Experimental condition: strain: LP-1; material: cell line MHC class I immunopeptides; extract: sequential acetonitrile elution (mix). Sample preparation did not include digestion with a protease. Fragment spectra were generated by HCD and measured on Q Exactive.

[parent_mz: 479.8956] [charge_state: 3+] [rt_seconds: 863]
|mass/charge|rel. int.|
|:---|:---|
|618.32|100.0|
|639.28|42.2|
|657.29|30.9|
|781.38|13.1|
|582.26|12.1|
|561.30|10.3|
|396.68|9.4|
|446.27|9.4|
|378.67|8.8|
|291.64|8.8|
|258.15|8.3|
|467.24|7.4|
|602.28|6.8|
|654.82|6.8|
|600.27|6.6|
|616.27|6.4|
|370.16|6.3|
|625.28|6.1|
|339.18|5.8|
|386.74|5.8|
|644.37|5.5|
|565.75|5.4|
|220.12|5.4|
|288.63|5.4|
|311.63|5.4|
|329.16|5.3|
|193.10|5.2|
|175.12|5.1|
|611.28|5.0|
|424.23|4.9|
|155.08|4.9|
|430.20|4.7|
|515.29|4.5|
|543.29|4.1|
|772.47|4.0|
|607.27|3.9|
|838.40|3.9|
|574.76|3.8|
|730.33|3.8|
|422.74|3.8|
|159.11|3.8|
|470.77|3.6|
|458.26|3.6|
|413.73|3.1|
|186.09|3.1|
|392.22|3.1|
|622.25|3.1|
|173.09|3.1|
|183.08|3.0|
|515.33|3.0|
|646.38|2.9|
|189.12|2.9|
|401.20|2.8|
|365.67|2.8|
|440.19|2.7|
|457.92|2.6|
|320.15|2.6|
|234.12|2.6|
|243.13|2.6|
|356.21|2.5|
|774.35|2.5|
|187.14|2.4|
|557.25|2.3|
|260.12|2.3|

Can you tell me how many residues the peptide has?
Peptide length = 13 residues.

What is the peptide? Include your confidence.
EARQDGYGDRTLG
Match probability: 99%
Other contenders: none close

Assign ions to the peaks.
[(173.09, "a2"), (183.08, "b2-H2O"), (189.12, "y2"), (234.12, "b4-H2O²⁺"), (291.64, "b5-H2O²⁺"), (320.15, "b6-H2O²⁺"), (329.16, "internal-GDR"), (339.18, "b3-H2O"), (356.21, "internal-ARQ"), (430.20, "internal-GDRT"), (446.27, "y4"), (467.24, "b4-H2O"), (543.29, "y5-H2O"), (561.30, "y5"), (565.75, "b10-H2O²⁺"), (574.76, "b10²⁺"), (582.26, "b5-H2O"), (600.27, "b5"), (616.27, "b11-H2O²⁺"), (618.32, "y6"), (625.28, "b11²⁺"), (639.28, "b6-H2O"), (654.82, "y12²⁺"), (657.29, "b6"), (781.38, "y7"), (838.40, "y8")]